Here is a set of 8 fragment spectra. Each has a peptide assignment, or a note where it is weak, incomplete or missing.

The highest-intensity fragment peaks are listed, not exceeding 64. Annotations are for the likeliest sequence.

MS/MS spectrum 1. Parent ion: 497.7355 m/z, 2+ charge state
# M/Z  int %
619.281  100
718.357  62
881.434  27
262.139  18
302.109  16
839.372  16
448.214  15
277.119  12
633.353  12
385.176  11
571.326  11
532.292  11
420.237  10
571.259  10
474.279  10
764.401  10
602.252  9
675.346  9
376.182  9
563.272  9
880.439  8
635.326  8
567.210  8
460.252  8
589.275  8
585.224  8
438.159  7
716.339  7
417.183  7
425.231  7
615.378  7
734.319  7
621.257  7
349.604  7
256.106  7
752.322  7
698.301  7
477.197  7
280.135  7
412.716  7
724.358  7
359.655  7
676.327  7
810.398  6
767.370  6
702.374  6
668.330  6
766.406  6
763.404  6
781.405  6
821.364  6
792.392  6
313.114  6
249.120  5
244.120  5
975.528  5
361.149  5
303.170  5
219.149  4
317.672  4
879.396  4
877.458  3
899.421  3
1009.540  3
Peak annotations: 262.14 = y(2) +N(+0.98)K; 448.21 = y(3) +W; 619.28 = y(5) +GN; 718.36 = y(6) +V; 277.12 = b(2) +EF; 376.18 = b(3) +V; 602.25 = y(5)-17; 249.12 = a(2)
Sequence: EFVGNWN(+0.98)K
Probability: 0.90
Not ruled out: none
Mods: deamidation on N7
Measured neutral mass: 993.456 Da

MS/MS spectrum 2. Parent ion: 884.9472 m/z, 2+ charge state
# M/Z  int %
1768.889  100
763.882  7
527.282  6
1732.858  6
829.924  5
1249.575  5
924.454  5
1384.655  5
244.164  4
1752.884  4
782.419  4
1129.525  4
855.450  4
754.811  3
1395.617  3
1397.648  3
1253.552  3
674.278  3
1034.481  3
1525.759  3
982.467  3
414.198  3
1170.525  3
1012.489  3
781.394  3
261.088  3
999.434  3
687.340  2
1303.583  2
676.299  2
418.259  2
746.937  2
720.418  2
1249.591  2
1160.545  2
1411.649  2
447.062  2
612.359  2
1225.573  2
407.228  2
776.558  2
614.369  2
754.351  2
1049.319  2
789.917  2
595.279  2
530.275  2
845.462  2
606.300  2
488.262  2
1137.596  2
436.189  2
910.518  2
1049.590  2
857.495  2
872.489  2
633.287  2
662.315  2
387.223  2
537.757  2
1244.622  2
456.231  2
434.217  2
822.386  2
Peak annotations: 244.16 = y(2) +PK; 845.46 = y(7); 982.47 = y(8) +D(+21.98); 1129.53 = y(9) +F; 763.88 = y(13)(2+); 414.20 = b(4); 527.28 = b(5) +L; 924.45 = b(8) +IFD(+21.98); 1249.58 = b(11) +PNN; 1525.76 = b(13) +YL; 1225.57 = y(10)-17; 1395.62 = b(12)-17; 1768.89 = precursor
Sequence: IEGNLIFDPNNYLPK with a sodium ion in place of a proton (+21.982 Da) (unlocalised)
Probability: 0.90
Not ruled out: none
Measured neutral mass: 1767.880 Da

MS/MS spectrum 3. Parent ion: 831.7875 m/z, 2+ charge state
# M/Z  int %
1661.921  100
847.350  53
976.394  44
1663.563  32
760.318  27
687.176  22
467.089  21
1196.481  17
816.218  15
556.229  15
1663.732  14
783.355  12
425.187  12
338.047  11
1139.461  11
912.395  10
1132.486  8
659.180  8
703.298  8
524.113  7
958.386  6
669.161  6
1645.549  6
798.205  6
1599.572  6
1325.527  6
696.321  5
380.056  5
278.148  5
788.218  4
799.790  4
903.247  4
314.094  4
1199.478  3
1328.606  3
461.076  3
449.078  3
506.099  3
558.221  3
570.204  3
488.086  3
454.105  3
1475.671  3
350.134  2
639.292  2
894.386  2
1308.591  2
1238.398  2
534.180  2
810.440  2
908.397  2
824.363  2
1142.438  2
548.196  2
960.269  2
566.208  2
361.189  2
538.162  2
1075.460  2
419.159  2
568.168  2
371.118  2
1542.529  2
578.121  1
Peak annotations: 425.19 = y(3) +M(+15.99)MK; 556.23 = y(4) +M; 703.30 = y(5) +F; 760.32 = y(6) +G; 847.35 = y(7) +S; 976.39 = y(8) +E; 1139.46 = y(9) +Y; 1196.48 = y(10) +G; 1325.53 = y(11) +E; 338.05 = b(2) +C(+119.00)D; 467.09 = b(3) +E; 524.11 = b(4) +G; 687.18 = b(5) +Y; 816.22 = b(6) +E; 903.25 = b(7) +S; 960.27 = b(8) +G; 361.19 = y(3)-64; 696.32 = y(6)-64; 783.36 = y(7)-64; 912.40 = y(8)-64; 958.39 = y(8)-18; 1075.46 = y(9)-64; 1132.49 = y(10)-64; 449.08 = b(3)-18; 506.10 = b(4)-18; 669.16 = b(5)-18; 798.21 = b(6)-18; 659.18 = a(5); 788.22 = a(6); 799.79 = precursor-64(2+); 350.13 = EGY internal
Sequence: C(+119.00)DEGYESGFMM(+15.99)MK
Probability: 0.65
Not ruled out: C(+119.00)DEGYESGFMMM(+15.99)K [0.20]; another sequence or form [0.15]
Measured neutral mass: 1661.560 Da

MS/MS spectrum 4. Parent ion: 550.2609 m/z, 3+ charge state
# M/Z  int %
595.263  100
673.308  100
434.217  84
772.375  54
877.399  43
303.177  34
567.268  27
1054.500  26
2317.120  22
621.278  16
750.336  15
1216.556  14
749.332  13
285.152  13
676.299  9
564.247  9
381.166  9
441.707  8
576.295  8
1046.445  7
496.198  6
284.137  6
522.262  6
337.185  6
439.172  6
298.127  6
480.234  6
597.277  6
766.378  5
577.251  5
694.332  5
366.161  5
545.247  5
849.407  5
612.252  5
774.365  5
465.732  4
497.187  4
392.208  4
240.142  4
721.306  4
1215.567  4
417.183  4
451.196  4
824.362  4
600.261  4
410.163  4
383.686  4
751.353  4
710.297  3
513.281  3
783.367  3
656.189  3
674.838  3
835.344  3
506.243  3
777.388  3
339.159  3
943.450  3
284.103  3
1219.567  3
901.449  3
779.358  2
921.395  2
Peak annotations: 303.18 = y(3) +AGR; 434.22 = y(4) +M; 576.30 = y(6) +AA; 673.31 = y(7) +D(-18.01); 772.38 = y(8) +V; 1054.50 = y(11) +PGQ; 439.17 = b(3) +DWH; 496.20 = b(4) +G; 595.26 = b(5) +V; 749.33 = b(7) +PG; 877.40 = b(8) +Q; 1215.57 = b(12); 284.10 = b(2)-18; 577.25 = b(5)-18; 366.16 = b(7)-18(2+); 564.25 = b(11)-17(2+); 567.27 = a(5); 381.17 = WHG internal; 480.23 = WHGV internal
Sequence: DWHGVPGQVD(-18.01)AAMAGR
Probability: 0.90
Not ruled out: none
Mods: dehydration on D10
Measured neutral mass: 1647.761 Da

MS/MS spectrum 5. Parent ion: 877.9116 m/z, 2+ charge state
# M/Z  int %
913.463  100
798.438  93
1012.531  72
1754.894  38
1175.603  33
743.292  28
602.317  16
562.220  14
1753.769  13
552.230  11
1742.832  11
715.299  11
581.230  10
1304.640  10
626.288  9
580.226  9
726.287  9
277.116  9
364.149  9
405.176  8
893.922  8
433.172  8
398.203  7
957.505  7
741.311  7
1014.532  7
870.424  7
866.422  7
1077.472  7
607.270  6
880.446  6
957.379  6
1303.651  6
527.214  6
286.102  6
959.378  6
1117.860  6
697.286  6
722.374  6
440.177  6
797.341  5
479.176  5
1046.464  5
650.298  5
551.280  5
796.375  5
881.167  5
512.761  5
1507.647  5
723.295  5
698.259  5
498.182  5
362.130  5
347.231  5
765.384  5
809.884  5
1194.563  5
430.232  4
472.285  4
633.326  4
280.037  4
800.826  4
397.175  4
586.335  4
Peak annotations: 347.23 = y(3) +VTK; 602.32 = y(6) +D(-18.01)GT; 798.44 = y(8) +PV; 913.46 = y(9) +D; 1012.53 = y(10) +V; 1175.60 = y(11) +Y; 1304.64 = y(12) +E; 580.23 = b(5); 743.29 = b(6) +Y; 957.38 = b(8) +VD; 1507.65 = b(14); 286.10 = b(3)-18; 433.17 = b(4)-18; 562.22 = b(5)-18; 552.23 = a(5); 715.30 = a(6); 277.12 = FE internal; 364.15 = SFE internal; 479.18 = DSFE internal; 527.21 = SFEY internal; 551.28 = PVD(-18.01)GTV internal
Sequence: TDSFEYVDPVD(-18.01)GTVTK
Probability: 0.45
Not ruled out: TDSFEYVDPVDGT(-18.01)VTK [0.40]; TDSFEYVDPVDGTVT(-18.01)K [0.05]
Measured neutral mass: 1753.809 Da

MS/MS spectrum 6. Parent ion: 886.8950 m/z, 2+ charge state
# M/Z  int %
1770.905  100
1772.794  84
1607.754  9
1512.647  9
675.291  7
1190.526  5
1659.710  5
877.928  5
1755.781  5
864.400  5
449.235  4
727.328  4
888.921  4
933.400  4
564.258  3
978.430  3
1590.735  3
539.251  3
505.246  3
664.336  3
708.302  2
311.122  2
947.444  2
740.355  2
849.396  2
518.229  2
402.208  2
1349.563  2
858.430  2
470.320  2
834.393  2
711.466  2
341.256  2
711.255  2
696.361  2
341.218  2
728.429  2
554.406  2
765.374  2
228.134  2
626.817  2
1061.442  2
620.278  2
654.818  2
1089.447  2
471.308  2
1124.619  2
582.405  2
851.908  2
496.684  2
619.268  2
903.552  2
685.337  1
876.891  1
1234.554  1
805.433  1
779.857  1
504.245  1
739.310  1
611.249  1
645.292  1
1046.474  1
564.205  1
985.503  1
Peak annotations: 449.24 = y(5); 564.26 = y(6) +D; 727.33 = y(7) +Y; 864.40 = y(8) +H; 978.43 = y(9) +N; 1234.55 = y(11) +QQ; 1349.56 = y(12) +N(+0.98); 675.29 = y(12)(2+); 1512.65 = y(13) +Y; 1659.71 = y(14) +F; 539.25 = b(4); 1046.47 = b(8); 1089.45 = y(10)-17; 1772.79 = precursor
Sequence: IFYN(+0.98)QQNHYDGSTGK
Probability: 0.90
Not ruled out: none
Mods: deamidation on N4
Measured neutral mass: 1771.775 Da

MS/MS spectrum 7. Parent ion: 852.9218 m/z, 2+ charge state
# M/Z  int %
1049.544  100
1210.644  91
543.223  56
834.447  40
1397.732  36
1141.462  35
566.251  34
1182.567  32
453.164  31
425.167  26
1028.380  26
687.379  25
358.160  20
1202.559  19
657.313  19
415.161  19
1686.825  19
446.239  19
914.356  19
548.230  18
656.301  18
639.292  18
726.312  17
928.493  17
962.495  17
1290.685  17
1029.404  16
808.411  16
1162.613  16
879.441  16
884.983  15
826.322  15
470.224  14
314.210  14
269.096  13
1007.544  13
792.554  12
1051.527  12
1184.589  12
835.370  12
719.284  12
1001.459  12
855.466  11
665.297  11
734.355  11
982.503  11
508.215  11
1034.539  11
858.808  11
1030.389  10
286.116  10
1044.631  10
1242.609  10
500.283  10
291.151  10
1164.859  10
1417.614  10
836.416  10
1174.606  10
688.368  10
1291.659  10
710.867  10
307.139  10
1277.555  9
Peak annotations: 446.24 = y(4); 687.38 = y(6) +LQ; 834.45 = y(7) +F; 962.50 = y(8) +Q; 1049.54 = y(9) +S; 1162.61 = y(10) +I; 1290.69 = y(11) +Q; 415.16 = b(3) +(+26.02)-QME; 543.22 = b(4) +Q; 656.30 = b(5) +I; 269.10 = b(2)-17; 639.29 = b(5)-17; 726.31 = b(6)-17; 1001.46 = b(8)-17
Sequence: (+26.02)-QMEQISQFLQAAER
Probability: 0.90
Not ruled out: none
Mods: an acetaldehyde adduct on the N-terminus
Measured neutral mass: 1703.829 Da

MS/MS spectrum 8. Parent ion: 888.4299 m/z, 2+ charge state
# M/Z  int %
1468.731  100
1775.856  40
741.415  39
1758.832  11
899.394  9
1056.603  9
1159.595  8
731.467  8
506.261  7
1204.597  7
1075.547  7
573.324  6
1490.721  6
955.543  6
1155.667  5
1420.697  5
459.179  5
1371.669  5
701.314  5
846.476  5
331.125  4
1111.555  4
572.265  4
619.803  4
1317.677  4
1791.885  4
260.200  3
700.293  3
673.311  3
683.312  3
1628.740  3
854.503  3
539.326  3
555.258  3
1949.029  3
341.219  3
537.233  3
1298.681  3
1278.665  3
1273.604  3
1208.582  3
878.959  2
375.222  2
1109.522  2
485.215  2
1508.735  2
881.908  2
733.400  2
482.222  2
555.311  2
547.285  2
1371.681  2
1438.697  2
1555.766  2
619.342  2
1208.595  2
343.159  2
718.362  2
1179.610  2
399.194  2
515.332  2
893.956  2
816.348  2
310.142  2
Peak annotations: 260.20 = y(2) +IK; 375.22 = y(3) +D; 506.26 = y(4) +M; 619.34 = y(5) +L; 733.40 = y(6) +N; 846.48 = y(7) +L; 1075.55 = y(9) +ND; 1204.60 = y(10) +E; 1317.68 = y(11) +L; 331.13 = b(3) +SN(+0.98)Q; 459.18 = b(4) +Q; 572.27 = b(5) +L; 701.31 = b(6) +E; 1555.77 = y(13)-18; 683.31 = b(6)-18; 673.31 = a(6); 1775.86 = precursor
Sequence: SN(+0.98)QQLENDLNLMDIK
Probability: 0.75
Not ruled out: SNQ(+0.98)QLENDLNLMDIK [0.20]
Measured neutral mass: 1774.845 Da

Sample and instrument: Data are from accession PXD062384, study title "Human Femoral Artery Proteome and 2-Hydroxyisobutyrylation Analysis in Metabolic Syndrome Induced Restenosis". The sample was prepared from Homo sapiens. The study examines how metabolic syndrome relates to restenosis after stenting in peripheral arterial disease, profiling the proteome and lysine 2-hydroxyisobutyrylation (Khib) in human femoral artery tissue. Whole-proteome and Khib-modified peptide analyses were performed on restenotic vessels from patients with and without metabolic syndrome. The sample was digested using trypsin. Data were collected on timsTOF Pro. Fragments with a clear isotope pattern were recalculated as singly charged ions.